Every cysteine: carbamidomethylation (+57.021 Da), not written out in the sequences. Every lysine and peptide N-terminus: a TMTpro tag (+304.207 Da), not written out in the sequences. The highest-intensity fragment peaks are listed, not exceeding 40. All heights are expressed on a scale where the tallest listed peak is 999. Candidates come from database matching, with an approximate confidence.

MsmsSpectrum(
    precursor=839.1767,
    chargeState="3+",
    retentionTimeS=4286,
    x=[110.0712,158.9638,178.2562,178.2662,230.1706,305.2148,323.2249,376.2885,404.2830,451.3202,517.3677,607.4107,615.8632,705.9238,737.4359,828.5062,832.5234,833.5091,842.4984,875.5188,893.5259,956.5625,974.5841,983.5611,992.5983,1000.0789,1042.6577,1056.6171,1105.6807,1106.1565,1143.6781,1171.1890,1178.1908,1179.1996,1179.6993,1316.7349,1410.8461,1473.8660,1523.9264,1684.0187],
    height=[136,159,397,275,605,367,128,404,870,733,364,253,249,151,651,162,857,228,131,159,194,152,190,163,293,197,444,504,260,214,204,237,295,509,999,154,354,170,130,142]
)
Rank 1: VLSSTTVLPRDPLPQGVK - 99%
Elemental formula: C101[13C]14H197N25[15N]4O32
Calculated monoisotopic mass: 2514.5031 Da
Error: +2.1 ppm
Bond coverage: 11 of 17
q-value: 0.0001
Protein match: Paralemmin-1 (Palm, Q9Z0P4)
Location: 186-203
Species: Mus musculus
Residues the ladder does not order: S4-T6, P9-D11, P12-L13, P14-Q15
Annotation: 305.21 (intact tag); 376.29 (a1); 404.28 (b1); 451.32 (y1); 517.37 (b2); 607.41 (y3); 705.92 (y10++); 737.44 (b11++); 832.52 (y5); 833.51 (precursor-NH3+++); 842.50 (b13++); 875.52 (b6-H2O); 893.53 (b6); 956.56 (y15++); 974.58 (b7-H2O); 983.56 (b16++); 992.60 (b7); 1000.08 (y16++); 1042.66 (y7); 1056.62 (y17++); 1105.68 (b8); 1410.85 (y10); 1473.87 (b11); 1523.93 (y11)

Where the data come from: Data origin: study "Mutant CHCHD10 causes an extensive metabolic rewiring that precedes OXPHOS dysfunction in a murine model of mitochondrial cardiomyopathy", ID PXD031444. The sample is from Mus musculus. Sample conditions: material: heart. Protease: trypsin. The mass spectrometer used was Orbitrap Fusion Lumos, with HCD as the fragmentation method.